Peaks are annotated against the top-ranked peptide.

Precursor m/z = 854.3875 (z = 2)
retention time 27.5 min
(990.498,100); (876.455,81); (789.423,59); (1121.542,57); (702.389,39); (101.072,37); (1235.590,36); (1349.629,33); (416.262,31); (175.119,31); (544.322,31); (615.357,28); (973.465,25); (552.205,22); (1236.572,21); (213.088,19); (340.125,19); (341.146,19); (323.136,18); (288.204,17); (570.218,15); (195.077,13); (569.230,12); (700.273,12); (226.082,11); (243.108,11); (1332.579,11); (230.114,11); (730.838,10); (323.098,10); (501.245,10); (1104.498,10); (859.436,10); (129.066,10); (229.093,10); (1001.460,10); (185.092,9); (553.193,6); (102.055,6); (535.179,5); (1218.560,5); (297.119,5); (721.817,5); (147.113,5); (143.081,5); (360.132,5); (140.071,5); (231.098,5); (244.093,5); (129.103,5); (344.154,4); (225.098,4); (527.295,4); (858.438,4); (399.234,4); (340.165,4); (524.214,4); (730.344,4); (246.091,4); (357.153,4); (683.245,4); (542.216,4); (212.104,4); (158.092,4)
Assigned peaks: y1+ +R (175.119), y2+ +L (288.204), y3+ +Q (416.262), y4+ +Q (544.322), y5+ +A (615.357), y6+ +S (702.389), y7+ +S (789.423), y8+ +S (876.455), y9+ +N (990.498), y10+ +M (1121.542), y11+ +N (1235.590), y12+ +N (1349.629), b2+ +ET (231.098), y1-NH3+ (158.092), y3-NH3+ (399.234), y4-NH3+ (527.295), y8-H2O+ (858.438), y8-NH3+ (859.436), y9-NH3+ (973.465), y11-NH3+ (1218.560), y13-H2O++ (730.344), y13-NH3++ (730.838), b2-H2O+ (213.088), b3-H2O+ (341.146), b5-H2O+ (569.230), b5-NH3+ (570.218), b6-H2O+ (700.273), a1+ (102.055), int TQ-H2O (212.104), int NN (229.093), int TQ (230.114), int QN (243.108), int NM (246.091), int TQN (344.154), int QNN (357.153), int NNM (360.132), imm Q (101.072)
Candidate: ETQNNMNSSSAQQLR
ID confidence: 99%
Mods: none
Theoretical neutral mass: 1706.7642 Da
Precursor mass error: -2.2 ppm
Bond coverage: 13 of 14
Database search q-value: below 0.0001
Organism: Drosophila melanogaster
Residues whose order the peaks leave open: E1-T2

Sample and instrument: organism=Drosophila melanogaster. Peptides were produced with trypsin as the protease. Spectra were acquired by HCD fragmentation; the instrument was Q Exactive.